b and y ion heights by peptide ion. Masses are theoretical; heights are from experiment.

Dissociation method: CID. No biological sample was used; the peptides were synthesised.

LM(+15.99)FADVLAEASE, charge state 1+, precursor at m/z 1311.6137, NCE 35
Mz = 479.232 relInt = 1 ion = b(4)
Mz = 594.259 relInt = 4 ion = b(5)
Mz = 619.293 relInt = 3 ion = y(6)
Mz = 693.328 relInt = 14 ion = b(6)
Mz = 718.362 relInt = 4 ion = y(7)
Mz = 806.412 relInt = 26 ion = b(7)
Mz = 833.389 relInt = 2 ion = y(8)
Mz = 877.449 relInt = 31 ion = b(8)
Mz = 904.426 relInt = 2 ion = y(9)
Mz = 1006.491 relInt = 72 ion = b(9)
Mz = 1051.494 relInt = 6 ion = y(10)
Mz = 1077.529 relInt = 100 ion = b(10)
Mz = 1164.561 relInt = 55 ion = b(11)

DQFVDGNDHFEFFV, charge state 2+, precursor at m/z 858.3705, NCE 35
Mz = 244.093 relInt = 1 ion = b(2)
Mz = 265.155 relInt = 8 ion = y(2)
Mz = 391.161 relInt = 7 ion = b(3)
Mz = 412.223 relInt = 4 ion = y(3)
Mz = 470.714 relInt = 2 ion = y(7)^2+
Mz = 490.230 relInt = 6 ion = b(4)
Mz = 527.735 relInt = 1 ion = y(8)^2+
Mz = 556.246 relInt = 1 ion = y(9)^2+
Mz = 588.241 relInt = 4 ion = b(10)^2+
Mz = 605.257 relInt = 5 ion = b(5)
Mz = 613.759 relInt = 3 ion = y(10)^2+
Mz = 652.763 relInt = 6 ion = b(11)^2+
Mz = 662.278 relInt = 4 ion = b(6)
Mz = 663.293 relInt = 7 ion = y(11)^2+
Mz = 688.334 relInt = 3 ion = y(5)
Mz = 726.297 relInt = 16 ion = b(12)^2+
Mz = 736.828 relInt = 7 ion = y(12)^2+
Mz = 776.321 relInt = 4 ion = b(7)
Mz = 799.831 relInt = 100 ion = b(13)^2+
Mz = 800.857 relInt = 20 ion = y(13)^2+
Mz = 825.393 relInt = 1 ion = y(6)
Mz = 891.348 relInt = 1 ion = b(8)
Mz = 1028.407 relInt = 2 ion = b(9)
Mz = 1111.484 relInt = 8 ion = y(9)
Mz = 1175.475 relInt = 2 ion = b(10)
Mz = 1226.511 relInt = 9 ion = y(10)
Mz = 1304.518 relInt = 13 ion = b(11)
Mz = 1325.580 relInt = 4 ion = y(11)
Mz = 1451.586 relInt = 14 ion = b(12)
Mz = 1472.648 relInt = 2 ion = y(12)

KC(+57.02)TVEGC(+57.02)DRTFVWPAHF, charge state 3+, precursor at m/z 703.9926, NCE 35
Mz = 289.133 relInt = 1 ion = b(2)
Mz = 303.145 relInt = 14 ion = y(2)
Mz = 374.182 relInt = 2 ion = y(3)
Mz = 471.235 relInt = 21 ion = y(4)
Mz = 489.249 relInt = 2 ion = b(4)
Mz = 553.740 relInt = 2 ion = b(9)^2+
Mz = 580.804 relInt = 8 ion = y(9)^2+
Mz = 604.263 relInt = 4 ion = b(10)^2+
Mz = 618.292 relInt = 4 ion = b(5)
Mz = 638.317 relInt = 2 ion = y(10)^2+
Mz = 657.314 relInt = 12 ion = y(5)
Mz = 675.313 relInt = 3 ion = b(6)
Mz = 677.798 relInt = 4 ion = b(11)^2+
Mz = 718.332 relInt = 3 ion = y(11)^2+
Mz = 727.332 relInt = 15 ion = b(12)^2+
Mz = 746.843 relInt = 16 ion = y(12)^2+
Mz = 756.383 relInt = 3 ion = y(6)
Mz = 811.364 relInt = 16 ion = y(13)^2+
Mz = 820.371 relInt = 42 ion = b(13)^2+
Mz = 835.344 relInt = 2 ion = b(7)
Mz = 860.899 relInt = 7 ion = y(14)^2+
Mz = 868.898 relInt = 4 ion = b(14)^2+
Mz = 903.451 relInt = 4 ion = y(7)
Mz = 904.416 relInt = 100 ion = b(15)^2+
Mz = 911.422 relInt = 28 ion = y(15)^2+
Mz = 950.371 relInt = 4 ion = b(8)
Mz = 972.946 relInt = 10 ion = b(16)^2+
Mz = 991.438 relInt = 80 ion = y(16)^2+
Mz = 1004.499 relInt = 2 ion = y(8)

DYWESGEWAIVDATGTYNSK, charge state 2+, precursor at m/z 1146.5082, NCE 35
Mz = 348.188 relInt = 2 ion = y(3)
Mz = 465.177 relInt = 2 ion = b(3)
Mz = 511.251 relInt = 8 ion = y(4)
Mz = 594.219 relInt = 6 ion = b(4)
Mz = 612.299 relInt = 7 ion = y(5)
Mz = 669.320 relInt = 35 ion = y(6)
Mz = 681.251 relInt = 3 ion = b(5)
Mz = 738.273 relInt = 3 ion = b(6)
Mz = 770.368 relInt = 30 ion = y(7)
Mz = 841.405 relInt = 25 ion = y(8)
Mz = 849.902 relInt = 8 ion = y(16)^2+
Mz = 867.316 relInt = 18 ion = b(7)
Mz = 914.423 relInt = 2 ion = y(17)^2+
Mz = 956.432 relInt = 97 ion = y(9)
Mz = 1007.463 relInt = 24 ion = y(18)^2+
Mz = 1053.395 relInt = 39 ion = b(8)
Mz = 1055.500 relInt = 100 ion = y(10)
Mz = 1088.995 relInt = 3 ion = y(19)^2+
Mz = 1124.432 relInt = 58 ion = b(9)
Mz = 1168.584 relInt = 60 ion = y(11)
Mz = 1237.516 relInt = 74 ion = b(10)
Mz = 1239.622 relInt = 56 ion = y(12)
Mz = 1336.584 relInt = 65 ion = b(11)
Mz = 1425.701 relInt = 39 ion = y(13)
Mz = 1451.611 relInt = 14 ion = b(12)
Mz = 1522.649 relInt = 22 ion = b(13)
Mz = 1554.743 relInt = 6 ion = y(14)
Mz = 1611.765 relInt = 12 ion = y(15)
Mz = 1623.696 relInt = 26 ion = b(14)
Mz = 1680.718 relInt = 6 ion = b(15)
Mz = 1698.797 relInt = 18 ion = y(16)
Mz = 1781.765 relInt = 8 ion = b(16)
Mz = 1827.840 relInt = 6 ion = y(17)
Mz = 1944.829 relInt = 8 ion = b(17)

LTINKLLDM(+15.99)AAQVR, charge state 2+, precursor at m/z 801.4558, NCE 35
Mz = 274.187 relInt = 1 ion = y(2)
Mz = 402.246 relInt = 4 ion = y(3)
Mz = 403.695 relInt = 1 ion = y(7)^2+
Mz = 442.266 relInt = 3 ion = b(4)
Mz = 473.283 relInt = 5 ion = y(4)
Mz = 544.320 relInt = 5 ion = y(5)
Mz = 570.361 relInt = 6 ion = b(5)
Mz = 580.826 relInt = 4 ion = y(10)^2+
Mz = 637.848 relInt = 8 ion = y(11)^2+
Mz = 683.445 relInt = 15 ion = b(6)
Mz = 691.356 relInt = 100 ion = y(6)
Mz = 694.390 relInt = 10 ion = y(12)^2+
Mz = 714.400 relInt = 1 ion = b(13)^2+
Mz = 744.914 relInt = 4 ion = y(13)^2+
Mz = 806.383 relInt = 4 ion = y(7)
Mz = 911.556 relInt = 84 ion = b(8)
Mz = 919.467 relInt = 25 ion = y(8)
Mz = 1032.551 relInt = 27 ion = y(9)
Mz = 1058.591 relInt = 2 ion = b(9)
Mz = 1129.629 relInt = 3 ion = b(10)
Mz = 1160.646 relInt = 5 ion = y(10)
Mz = 1200.666 relInt = 3 ion = b(11)
Mz = 1274.688 relInt = 3 ion = y(11)
Mz = 1328.724 relInt = 2 ion = b(12)
Mz = 1427.793 relInt = 5 ion = b(13)

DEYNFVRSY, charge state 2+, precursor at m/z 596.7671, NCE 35
Mz = 182.081 relInt = 9 ion = y(1)
Mz = 245.077 relInt = 31 ion = b(2)
Mz = 269.113 relInt = 42 ion = y(2)
Mz = 408.140 relInt = 17 ion = b(3)
Mz = 425.214 relInt = 100 ion = y(3)
Mz = 462.714 relInt = 8 ion = b(7)^2+
Mz = 474.732 relInt = 31 ion = y(7)^2+
Mz = 506.230 relInt = 14 ion = b(8)^2+
Mz = 522.183 relInt = 20 ion = b(4)
Mz = 524.283 relInt = 76 ion = y(4)
Mz = 539.254 relInt = 10 ion = y(8)^2+
Mz = 669.251 relInt = 46 ion = b(5)
Mz = 671.351 relInt = 40 ion = y(5)
Mz = 768.320 relInt = 44 ion = b(6)
Mz = 785.394 relInt = 45 ion = y(6)
Mz = 924.421 relInt = 68 ion = b(7)
Mz = 948.457 relInt = 44 ion = y(7)
Mz = 1011.453 relInt = 21 ion = b(8)

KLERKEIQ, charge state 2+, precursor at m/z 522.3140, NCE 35
Mz = 147.076 relInt = 1 ion = y(1)
Mz = 242.186 relInt = 3 ion = b(2)
Mz = 260.160 relInt = 11 ion = y(2)
Mz = 371.229 relInt = 9 ion = b(3)
Mz = 389.203 relInt = 2 ion = y(3)
Mz = 392.737 relInt = 12 ion = b(6)^2+
Mz = 401.725 relInt = 2 ion = y(6)^2+
Mz = 449.279 relInt = 100 ion = b(7)^2+
Mz = 458.267 relInt = 46 ion = y(7)^2+
Mz = 517.298 relInt = 1 ion = y(4)
Mz = 527.330 relInt = 4 ion = b(4)
Mz = 655.425 relInt = 13 ion = b(5)
Mz = 673.399 relInt = 20 ion = y(5)
Mz = 784.468 relInt = 23 ion = b(6)
Mz = 802.442 relInt = 23 ion = y(6)
Mz = 897.552 relInt = 38 ion = b(7)
Mz = 915.526 relInt = 29 ion = y(7)

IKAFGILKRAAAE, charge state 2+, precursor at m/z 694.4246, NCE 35
Mz = 219.098 relInt = 2 ion = y(2)
Mz = 242.186 relInt = 7 ion = b(2)
Mz = 313.223 relInt = 6 ion = b(3)
Mz = 361.172 relInt = 5 ion = y(4)
Mz = 436.292 relInt = 1 ion = b(8)^2+
Mz = 460.292 relInt = 5 ion = b(4)
Mz = 464.782 relInt = 8 ion = y(9)^2+
Mz = 514.342 relInt = 3 ion = b(9)^2+
Mz = 517.273 relInt = 37 ion = y(5)
Mz = 538.317 relInt = 18 ion = y(10)^2+
Mz = 549.861 relInt = 8 ion = b(10)^2+
Mz = 573.835 relInt = 100 ion = y(11)^2+
Mz = 585.380 relInt = 47 ion = b(11)^2+
Mz = 620.898 relInt = 71 ion = b(12)^2+
Mz = 630.397 relInt = 28 ion = b(6)
Mz = 637.883 relInt = 48 ion = y(12)^2+
Mz = 645.368 relInt = 29 ion = y(6)
Mz = 743.481 relInt = 14 ion = b(7)
Mz = 758.452 relInt = 48 ion = y(7)
Mz = 871.536 relInt = 28 ion = y(8)
Mz = 928.557 relInt = 70 ion = y(9)
Mz = 1027.677 relInt = 4 ion = b(9)
Mz = 1075.626 relInt = 39 ion = y(10)
Mz = 1098.715 relInt = 1 ion = b(10)
Mz = 1146.663 relInt = 53 ion = y(11)

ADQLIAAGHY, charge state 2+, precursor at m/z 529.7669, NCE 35
Mz = 182.081 relInt = 21 ion = y(1)
Mz = 187.071 relInt = 5 ion = b(2)
Mz = 315.130 relInt = 20 ion = b(3)
Mz = 316.164 relInt = 3 ion = y(6)^2+
Mz = 319.140 relInt = 6 ion = y(2)
Mz = 376.162 relInt = 41 ion = y(3)
Mz = 428.214 relInt = 52 ion = b(4)
Mz = 436.735 relInt = 22 ion = y(8)^2+
Mz = 439.230 relInt = 17 ion = b(9)^2+
Mz = 447.199 relInt = 51 ion = y(4)
Mz = 494.248 relInt = 3 ion = y(9)^2+
Mz = 518.236 relInt = 100 ion = y(5)
Mz = 541.298 relInt = 40 ion = b(5)
Mz = 612.335 relInt = 39 ion = b(6)
Mz = 631.320 relInt = 59 ion = y(6)
Mz = 683.372 relInt = 27 ion = b(7)
Mz = 740.394 relInt = 4 ion = b(8)
Mz = 744.404 relInt = 20 ion = y(7)
Mz = 872.462 relInt = 5 ion = y(8)
Mz = 877.453 relInt = 18 ion = b(9)

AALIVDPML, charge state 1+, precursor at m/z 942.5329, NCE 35
Mz = 360.195 relInt = 30 ion = y(3)
Mz = 369.250 relInt = 34 ion = b(4)
Mz = 468.318 relInt = 29 ion = b(5)
Mz = 475.222 relInt = 44 ion = y(4)
Mz = 574.291 relInt = 25 ion = y(5)
Mz = 583.345 relInt = 100 ion = b(6)
Mz = 680.398 relInt = 11 ion = b(7)
Mz = 687.375 relInt = 21 ion = y(6)
Mz = 800.459 relInt = 21 ion = y(7)
Mz = 811.438 relInt = 80 ion = b(8)
Mz = 871.496 relInt = 5 ion = y(8)

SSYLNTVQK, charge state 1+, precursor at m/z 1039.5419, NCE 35
Mz = 338.135 relInt = 9 ion = b(3)
Mz = 374.240 relInt = 30 ion = y(3)
Mz = 451.219 relInt = 20 ion = b(4)
Mz = 475.287 relInt = 48 ion = y(4)
Mz = 565.262 relInt = 14 ion = b(5)
Mz = 589.330 relInt = 78 ion = y(5)
Mz = 666.309 relInt = 38 ion = b(6)
Mz = 702.414 relInt = 100 ion = y(6)
Mz = 765.378 relInt = 47 ion = b(7)
Mz = 865.478 relInt = 62 ion = y(7)
Mz = 893.436 relInt = 19 ion = b(8)
Mz = 952.510 relInt = 6 ion = y(8)

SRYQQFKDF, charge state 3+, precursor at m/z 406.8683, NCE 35
Mz = 166.086 relInt = 42 ion = y(1)
Mz = 244.140 relInt = 19 ion = b(2)
Mz = 268.135 relInt = 22 ion = b(4)^2+
Mz = 278.642 relInt = 11 ion = y(4)^2+
Mz = 281.113 relInt = 2 ion = y(2)
Mz = 332.164 relInt = 46 ion = b(5)^2+
Mz = 342.671 relInt = 12 ion = y(5)^2+
Mz = 469.746 relInt = 4 ion = b(7)^2+
Mz = 488.232 relInt = 9 ion = y(7)^2+
Mz = 527.259 relInt = 37 ion = b(8)^2+
Mz = 535.262 relInt = 100 ion = b(4)
Mz = 556.277 relInt = 55 ion = y(4)
Mz = 566.283 relInt = 1 ion = y(8)^2+
Mz = 663.321 relInt = 5 ion = b(5)
Mz = 684.335 relInt = 14 ion = y(5)